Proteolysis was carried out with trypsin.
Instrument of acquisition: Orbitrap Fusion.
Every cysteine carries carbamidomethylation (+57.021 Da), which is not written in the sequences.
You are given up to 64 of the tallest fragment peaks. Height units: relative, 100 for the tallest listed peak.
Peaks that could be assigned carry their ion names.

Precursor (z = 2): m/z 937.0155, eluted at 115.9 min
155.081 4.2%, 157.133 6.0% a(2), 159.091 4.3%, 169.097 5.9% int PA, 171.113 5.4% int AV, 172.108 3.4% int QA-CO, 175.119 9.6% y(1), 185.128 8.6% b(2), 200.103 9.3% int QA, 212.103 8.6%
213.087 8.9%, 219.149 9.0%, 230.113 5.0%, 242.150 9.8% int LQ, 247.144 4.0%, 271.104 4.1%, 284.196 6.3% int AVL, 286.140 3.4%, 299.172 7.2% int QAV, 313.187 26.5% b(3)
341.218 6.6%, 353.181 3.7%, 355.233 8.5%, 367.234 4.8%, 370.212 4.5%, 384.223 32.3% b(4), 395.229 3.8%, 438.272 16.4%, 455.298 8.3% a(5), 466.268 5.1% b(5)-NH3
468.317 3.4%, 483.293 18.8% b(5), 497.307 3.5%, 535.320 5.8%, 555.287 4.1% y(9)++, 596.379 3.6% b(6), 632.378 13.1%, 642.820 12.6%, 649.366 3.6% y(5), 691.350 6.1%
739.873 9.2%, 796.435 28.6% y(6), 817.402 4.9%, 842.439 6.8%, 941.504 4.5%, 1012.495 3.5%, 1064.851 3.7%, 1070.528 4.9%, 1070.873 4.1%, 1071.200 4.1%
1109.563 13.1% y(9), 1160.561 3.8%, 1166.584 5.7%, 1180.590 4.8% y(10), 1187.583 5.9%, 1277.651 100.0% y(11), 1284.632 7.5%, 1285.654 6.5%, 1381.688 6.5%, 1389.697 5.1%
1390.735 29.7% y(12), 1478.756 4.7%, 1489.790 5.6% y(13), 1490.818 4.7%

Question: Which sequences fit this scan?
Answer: ALQAVLPAPTDFPYTIR
Certainty: 0.99

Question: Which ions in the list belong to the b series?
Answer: b2, b3, b4, b5 and b6.

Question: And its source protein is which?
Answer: Polyribonucleotide nucleotidyltransferase (pnp, Q5LN23, Ruegeria pomeroyi), residues 413 to 429.

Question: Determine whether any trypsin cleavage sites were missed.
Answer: Count: 0.

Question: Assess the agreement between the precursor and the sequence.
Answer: A theoretical m/z of 937.0145 puts the error at +1.0 ppm.